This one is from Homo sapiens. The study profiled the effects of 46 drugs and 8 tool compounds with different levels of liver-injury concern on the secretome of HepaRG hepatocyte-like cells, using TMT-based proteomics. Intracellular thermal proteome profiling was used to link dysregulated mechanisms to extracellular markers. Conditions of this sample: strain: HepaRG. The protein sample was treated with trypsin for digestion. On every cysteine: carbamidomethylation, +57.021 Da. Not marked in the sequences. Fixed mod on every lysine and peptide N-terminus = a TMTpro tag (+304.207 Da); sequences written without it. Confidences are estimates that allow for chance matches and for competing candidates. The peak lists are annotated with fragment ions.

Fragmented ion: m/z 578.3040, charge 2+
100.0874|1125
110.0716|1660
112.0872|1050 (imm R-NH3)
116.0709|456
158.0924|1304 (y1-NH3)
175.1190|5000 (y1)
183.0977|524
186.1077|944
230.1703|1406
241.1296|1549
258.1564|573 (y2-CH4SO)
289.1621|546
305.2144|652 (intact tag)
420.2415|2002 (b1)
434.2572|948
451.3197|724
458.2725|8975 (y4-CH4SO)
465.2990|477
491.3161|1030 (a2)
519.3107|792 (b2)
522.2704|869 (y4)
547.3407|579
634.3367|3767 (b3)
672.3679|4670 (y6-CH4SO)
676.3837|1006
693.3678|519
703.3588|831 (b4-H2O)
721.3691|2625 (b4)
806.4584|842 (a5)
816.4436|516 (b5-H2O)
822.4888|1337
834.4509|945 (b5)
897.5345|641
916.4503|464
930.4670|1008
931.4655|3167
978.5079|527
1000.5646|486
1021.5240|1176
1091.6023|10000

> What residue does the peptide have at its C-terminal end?
Arginine, written R.

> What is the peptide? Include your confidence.
DVDSLM(ox)R (99%)

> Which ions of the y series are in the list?
y1 and y4.

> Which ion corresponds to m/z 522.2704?
That's y4 at m/z 522.2704, in other words the last 4 residues (SLMR), charge 1+.

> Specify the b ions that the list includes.
b1, b2, b3, b4 and b5.

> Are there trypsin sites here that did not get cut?
Zero.